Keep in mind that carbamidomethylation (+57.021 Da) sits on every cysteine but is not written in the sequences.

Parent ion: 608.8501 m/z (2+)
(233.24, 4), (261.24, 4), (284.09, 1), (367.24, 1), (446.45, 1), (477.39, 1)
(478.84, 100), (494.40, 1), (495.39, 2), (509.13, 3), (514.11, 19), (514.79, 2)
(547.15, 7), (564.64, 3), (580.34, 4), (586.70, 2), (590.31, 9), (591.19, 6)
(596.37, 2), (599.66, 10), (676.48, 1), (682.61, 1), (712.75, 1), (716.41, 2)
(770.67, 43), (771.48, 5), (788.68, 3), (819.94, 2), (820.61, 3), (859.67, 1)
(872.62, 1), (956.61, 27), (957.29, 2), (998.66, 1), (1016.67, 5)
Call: FIPAGSVVLEGK (confidence 0.90)
Precursor error: -0.6 ppm; Matched intensity: 53%; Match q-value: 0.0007; From protein: Uncharacterized protein (NWMN_0685, A0A0H3K7J3); Neutral mass: 1215.686 Da; Residues whose order the peaks leave open: F1-I2, P3-A4, G5-K12
Annotation: 233.24 (a(2)) | 261.24 (b(2)) | 478.84 (y(10)(2+)) | 599.66 (precursor-H2O(2+)) | 788.68 (y(8)) | 956.61 (y(10))

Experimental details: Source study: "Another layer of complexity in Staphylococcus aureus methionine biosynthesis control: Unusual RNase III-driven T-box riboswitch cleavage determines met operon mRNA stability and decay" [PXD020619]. The sample is from Staphylococcus aureus subsp. aureus str. Newman. Experimental condition: strain: Newman; material: cells; medium: chemically defined medium without methionine; treatment: methionine addition after methionine deprivation; dose: 10 mM methionine. Cleaved with trypsin. Low-resolution MS/MS; allow 0.5 m/z on fragment masses.